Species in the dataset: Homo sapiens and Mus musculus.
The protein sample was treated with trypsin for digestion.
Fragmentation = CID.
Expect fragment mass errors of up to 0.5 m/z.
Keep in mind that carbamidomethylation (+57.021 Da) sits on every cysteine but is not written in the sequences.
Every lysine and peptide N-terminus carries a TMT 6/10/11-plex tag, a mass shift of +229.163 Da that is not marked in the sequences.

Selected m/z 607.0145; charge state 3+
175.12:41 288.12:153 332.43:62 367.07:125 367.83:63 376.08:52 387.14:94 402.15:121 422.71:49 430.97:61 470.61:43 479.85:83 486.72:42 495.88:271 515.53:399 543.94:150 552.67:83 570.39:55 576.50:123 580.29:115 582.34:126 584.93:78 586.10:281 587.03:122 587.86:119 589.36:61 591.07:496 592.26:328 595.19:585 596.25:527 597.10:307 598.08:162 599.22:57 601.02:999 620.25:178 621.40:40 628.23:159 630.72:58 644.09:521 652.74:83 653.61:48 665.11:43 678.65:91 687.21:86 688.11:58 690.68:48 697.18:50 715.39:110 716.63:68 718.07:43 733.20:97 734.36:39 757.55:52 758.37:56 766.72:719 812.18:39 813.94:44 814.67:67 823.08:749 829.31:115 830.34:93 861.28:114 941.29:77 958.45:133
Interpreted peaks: 175.12 -> y1+; 288.12 -> y2+; 387.14 -> y3+; 515.53 -> y4+; 628.23 -> y5+; 829.31 -> y7+; 958.45 -> y8+; 479.85 -> y8++; 620.25 -> b3+; 733.20 -> b4+; 861.28 -> b5+; 495.88 -> b6++; 552.67 -> b7++; 652.74 -> b9++; 766.72 -> b11++; 823.08 -> b12++; 486.72 -> b6-H2O++; 644.09 -> b9-H2O++; 813.94 -> b12-H2O++; 543.94 -> y9++ or b7-H2O++; 715.39 -> y6+ or b4-H2O+; 601.02 -> prec-H2O+++; 621.40 -> b3+ isotope; 734.36 -> b4+ isotope
Candidate: YLNLQENSIQVIR, 99%
PTMs: only the fixed ones
Elemental formula: C78[13C]4H136N21[15N]O24
Mass error: +0.8 ppm
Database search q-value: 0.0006
Measured neutral mass: 1818.022 Da